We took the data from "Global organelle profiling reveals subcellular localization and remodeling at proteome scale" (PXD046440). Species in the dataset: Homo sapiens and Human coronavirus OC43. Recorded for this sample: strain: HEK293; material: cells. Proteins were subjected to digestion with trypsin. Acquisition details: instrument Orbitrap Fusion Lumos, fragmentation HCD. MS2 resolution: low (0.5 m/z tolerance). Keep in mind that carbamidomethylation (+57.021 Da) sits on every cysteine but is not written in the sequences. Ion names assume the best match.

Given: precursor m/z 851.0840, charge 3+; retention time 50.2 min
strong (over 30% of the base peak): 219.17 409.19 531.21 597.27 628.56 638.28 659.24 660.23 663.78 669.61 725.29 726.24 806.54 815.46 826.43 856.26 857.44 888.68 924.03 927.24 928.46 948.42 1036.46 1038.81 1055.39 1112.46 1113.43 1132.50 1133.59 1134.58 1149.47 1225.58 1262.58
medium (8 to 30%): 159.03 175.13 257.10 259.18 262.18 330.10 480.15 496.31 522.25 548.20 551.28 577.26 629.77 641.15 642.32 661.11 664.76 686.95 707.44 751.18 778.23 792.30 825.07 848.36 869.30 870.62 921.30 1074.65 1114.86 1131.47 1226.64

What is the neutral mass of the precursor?
2550.230 Da = 3 × (m/z − 1.00728).

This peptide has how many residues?
The peptide is 25 residues long.

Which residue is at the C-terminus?
R, arginine.

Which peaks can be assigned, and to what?
y1 +R	175.13
y3 +AY	409.19
y4 +A	480.15
y5 +A	551.28
y6 +S	638.28
y7 +S	725.29
y8 +M	856.26
y9 +A	927.24
y10 +Q	1055.39
y11 +G	1112.46
y12 +L	1225.58
b5	531.21
b6 +Q	659.24
b6++	330.10
b8 +PL	869.30
b12++	628.56
b13++ +A	663.78
b17++	848.36
b21++	1036.46
b6-H2O	641.15
b6-NH3	642.32
b19-H2O++	948.42
b6 M+1	660.23
y7 M+1	726.24
y12 M+1	1226.64

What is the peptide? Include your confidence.
PASFQQPLGSNQALGQAMSSAAAYR
Confidence: 0.99
Other possibilities: none close

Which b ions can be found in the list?
b5, b6, b8, b12, b13, b17 and b21.

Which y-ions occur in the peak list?
y1, y3, y4, y5, y6, y7, y8, y9, y10, y11 and y12.

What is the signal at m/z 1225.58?
You are looking at y12 at m/z 1225.58, which corresponds to the last 12 residues (LGQAMSSAAAYR), charge 1+.

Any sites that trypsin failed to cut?
Count: 0.